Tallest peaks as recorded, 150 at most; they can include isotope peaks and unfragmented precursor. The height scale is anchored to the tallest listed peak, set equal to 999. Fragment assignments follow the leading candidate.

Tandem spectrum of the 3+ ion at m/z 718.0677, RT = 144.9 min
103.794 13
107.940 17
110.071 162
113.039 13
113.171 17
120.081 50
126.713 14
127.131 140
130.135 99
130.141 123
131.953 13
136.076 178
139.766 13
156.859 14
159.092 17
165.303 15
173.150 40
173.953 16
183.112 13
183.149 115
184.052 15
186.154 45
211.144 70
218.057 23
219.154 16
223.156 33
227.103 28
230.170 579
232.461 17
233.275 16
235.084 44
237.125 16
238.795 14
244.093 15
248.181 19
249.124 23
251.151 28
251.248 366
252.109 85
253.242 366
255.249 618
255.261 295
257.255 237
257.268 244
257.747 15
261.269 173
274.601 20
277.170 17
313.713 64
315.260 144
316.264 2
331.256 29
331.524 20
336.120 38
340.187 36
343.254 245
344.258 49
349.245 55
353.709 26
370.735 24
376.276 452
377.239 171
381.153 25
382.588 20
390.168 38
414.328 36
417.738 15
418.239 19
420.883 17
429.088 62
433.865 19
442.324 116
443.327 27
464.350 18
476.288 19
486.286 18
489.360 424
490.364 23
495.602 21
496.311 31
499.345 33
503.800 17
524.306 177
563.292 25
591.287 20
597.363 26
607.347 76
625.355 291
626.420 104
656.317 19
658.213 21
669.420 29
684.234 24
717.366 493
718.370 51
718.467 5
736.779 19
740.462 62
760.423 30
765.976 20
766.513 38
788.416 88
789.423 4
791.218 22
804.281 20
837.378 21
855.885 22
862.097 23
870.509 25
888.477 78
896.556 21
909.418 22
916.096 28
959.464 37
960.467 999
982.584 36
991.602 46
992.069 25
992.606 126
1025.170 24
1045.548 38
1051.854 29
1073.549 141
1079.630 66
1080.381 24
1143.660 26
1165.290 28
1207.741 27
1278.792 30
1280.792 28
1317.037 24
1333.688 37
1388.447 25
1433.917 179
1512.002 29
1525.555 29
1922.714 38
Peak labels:
* 110.071 = Imm-H
* 120.081 = Imm-F
* 127.131 = reporter ion
* 130.135 = reporter ion
* 130.141 = reporter ion
* 136.076 = Imm-Y
* 230.170 = intact tag
* 313.713 = y3²⁺
* 336.120 = int YGD
* 340.187 = int PLE
* 349.245 = a1
* 370.735 = y4²⁺
* 376.276 = y1
* 377.239 = b1
* 381.153 = int ENH
* 489.360 = y2
* 490.364 = y2 13C
* 496.311 = a2
* 524.306 = b2
* 591.287 = int PLENH
* 597.363 = a3
* 607.347 = b3-H2O
* 625.355 = b3
* 626.420 = y3
* 740.462 = y4
* 760.423 = a4
* 788.416 = b4
* 789.423 = b4 13C
* 888.477 = y13²⁺
* 960.467 = b6
* 982.584 = y6
* 1073.549 = b7
Candidates, best first:
- [TMT6plex]-FFTYGDLPLENHLK[TMT6plex], probability 0.99
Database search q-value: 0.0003
Protein: Presequence protease, mitochondrial (A0A3Q2GDE1)
Location: 263-276
Species: Cyprinodon variegatus
Precursor neutral mass: 2151.181 Da
Residues the ladder does not order: G5-D6, L9-E10

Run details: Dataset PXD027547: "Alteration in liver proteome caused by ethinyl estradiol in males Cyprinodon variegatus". This sample is of Cyprinodon variegatus origin. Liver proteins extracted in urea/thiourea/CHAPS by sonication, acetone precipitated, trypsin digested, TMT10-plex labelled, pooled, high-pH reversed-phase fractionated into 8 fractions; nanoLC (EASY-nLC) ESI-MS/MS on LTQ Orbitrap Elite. Experimental condition: run type: fraction series; material: liver; sex: male; TMT mix: 5 ethinyl estradiol 100 ng/L pools and 5 solvent control (DMSO) pools; time: 7 days exposure. Cleavage enzyme: trypsin. MS/MS acquired on LTQ Orbitrap Elite.